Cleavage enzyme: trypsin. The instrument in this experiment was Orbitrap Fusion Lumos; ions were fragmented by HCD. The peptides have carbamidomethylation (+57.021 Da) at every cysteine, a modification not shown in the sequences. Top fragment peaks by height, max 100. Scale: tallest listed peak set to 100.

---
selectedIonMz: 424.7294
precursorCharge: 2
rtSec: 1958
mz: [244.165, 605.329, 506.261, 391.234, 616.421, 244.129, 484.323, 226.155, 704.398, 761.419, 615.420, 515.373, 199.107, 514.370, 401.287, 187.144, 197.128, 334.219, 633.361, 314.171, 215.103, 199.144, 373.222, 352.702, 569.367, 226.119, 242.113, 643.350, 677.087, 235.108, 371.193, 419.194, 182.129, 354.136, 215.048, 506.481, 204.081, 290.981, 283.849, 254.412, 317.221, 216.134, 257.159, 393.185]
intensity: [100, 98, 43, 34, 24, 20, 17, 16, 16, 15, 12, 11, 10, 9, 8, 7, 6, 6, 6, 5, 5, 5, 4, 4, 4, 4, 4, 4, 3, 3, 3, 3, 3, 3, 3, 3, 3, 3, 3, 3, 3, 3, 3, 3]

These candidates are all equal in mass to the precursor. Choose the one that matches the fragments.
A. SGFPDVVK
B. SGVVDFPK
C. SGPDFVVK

Candidate B. Matches (b and y ions) = 3 for A, 8 for B and 4 for C.

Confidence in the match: secure
Peak annotations: 199.144 (int VV), 215.103 (int VD), 216.134 (a3), 226.119 (b3-18), 226.155 (y2-18), 244.129 (b3), 244.165 (y2), 314.171 (int VVD), 352.702 (y6^2), 371.193 (int GVVD), 373.222 (y3-18), 391.234 (y3), 506.261 (y4), 605.329 (y5), 704.398 (y6), 761.419 (y7)